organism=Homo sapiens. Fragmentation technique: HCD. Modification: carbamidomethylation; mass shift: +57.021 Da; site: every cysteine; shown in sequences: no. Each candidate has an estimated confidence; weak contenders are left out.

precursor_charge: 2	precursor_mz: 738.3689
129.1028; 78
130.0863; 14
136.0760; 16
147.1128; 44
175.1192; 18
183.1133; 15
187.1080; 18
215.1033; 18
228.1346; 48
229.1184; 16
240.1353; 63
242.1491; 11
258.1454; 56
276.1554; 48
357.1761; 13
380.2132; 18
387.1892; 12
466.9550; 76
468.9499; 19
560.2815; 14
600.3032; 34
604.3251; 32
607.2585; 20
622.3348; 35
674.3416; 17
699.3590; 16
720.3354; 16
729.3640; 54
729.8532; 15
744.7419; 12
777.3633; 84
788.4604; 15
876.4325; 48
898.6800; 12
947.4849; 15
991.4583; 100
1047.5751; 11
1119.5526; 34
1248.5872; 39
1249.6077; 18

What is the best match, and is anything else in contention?
GAVEKDVGLSDEEK 99%

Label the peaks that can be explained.
129.1028 y(1)-H2O
130.0863 y(1)-NH3
147.1128 y(1)
187.1080 internal DV-CO
215.1033 internal DV
228.1346 b(3)
229.1184 internal VE
258.1454 y(2)-H2O
276.1554 y(2)
357.1761 b(4)
387.1892 y(3)-H2O
560.2815 y(10)++
600.3032 b(6)
607.2585 y(5)
674.3416 y(12)++
699.3590 b(7)
720.3354 y(6)
729.3640 parent-H2O++
729.8532 parent-NH3++
777.3633 y(7)
876.4325 y(8)
991.4583 y(9)
1119.5526 y(10)
1248.5872 y(11)

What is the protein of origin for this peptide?
Transmembrane and coiled-coil domain-containing protein 3 (TMCO3, Q6UWJ1), residues 76 to 89.

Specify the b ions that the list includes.
b3, b4, b6 and b7.

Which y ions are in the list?
y1, y2, y5, y6, y7, y8, y9, y10, y11 and y12.

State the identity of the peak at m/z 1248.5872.
Assignment for m/z 1248.5872: y(11), i.e. the last 11 residues (EKDVGLSDEEK), charge 1+.